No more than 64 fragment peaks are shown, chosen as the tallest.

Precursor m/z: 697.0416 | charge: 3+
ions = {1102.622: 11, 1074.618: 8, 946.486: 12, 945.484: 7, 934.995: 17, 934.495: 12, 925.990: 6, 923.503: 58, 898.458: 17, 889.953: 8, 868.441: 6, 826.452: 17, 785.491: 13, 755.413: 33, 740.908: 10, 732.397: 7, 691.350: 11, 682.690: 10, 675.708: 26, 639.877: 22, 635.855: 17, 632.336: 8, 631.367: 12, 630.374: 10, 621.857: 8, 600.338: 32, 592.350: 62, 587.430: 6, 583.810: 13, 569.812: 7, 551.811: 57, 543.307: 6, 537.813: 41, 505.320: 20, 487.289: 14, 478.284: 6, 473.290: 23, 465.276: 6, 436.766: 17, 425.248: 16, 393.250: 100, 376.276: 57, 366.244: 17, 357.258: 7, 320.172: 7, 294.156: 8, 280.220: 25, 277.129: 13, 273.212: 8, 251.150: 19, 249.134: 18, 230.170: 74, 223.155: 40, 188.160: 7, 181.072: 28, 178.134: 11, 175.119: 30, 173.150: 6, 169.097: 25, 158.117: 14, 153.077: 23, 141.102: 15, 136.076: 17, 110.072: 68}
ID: [+229.1629]-K[+229.1629]M[+15.9949]DSTEPAYSEK[+229.1629], probability 99%
Modified residues: a TMT 6/10/11-plex tag on the N-terminus, a TMT 6/10/11-plex tag on K1, oxidation on M2 and a TMT 6/10/11-plex tag on K12
Elemental formula: C82[13C]12H152N17[15N]3O30S
Share of listed intensity explained: 32%
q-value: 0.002
Protein match: Elongation factor 1-alpha 2 (Eef1a2, P62631)
Position in protein: 154-165
Observed mass: 2088.103 Da
Order not shown by the fragments: M2-D3, S4-E6
Labelled peaks: 136.076 -> imm Y, 230.170 -> tag ion, 376.276 -> y1, 425.248 -> b3++, 505.320 -> y2, 583.810 -> b6++, 587.430 -> b1, 592.350 -> y3, 632.336 -> b7++, 675.708 -> prec-CH4SO+++, 755.413 -> y4, 785.491 -> b3-CH4SO, 826.452 -> y5, 923.503 -> y6

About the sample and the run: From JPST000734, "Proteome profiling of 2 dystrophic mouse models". The sample under study is from Mus musculus. The protease here was trypsin. Measured on Q Exactive (HCD).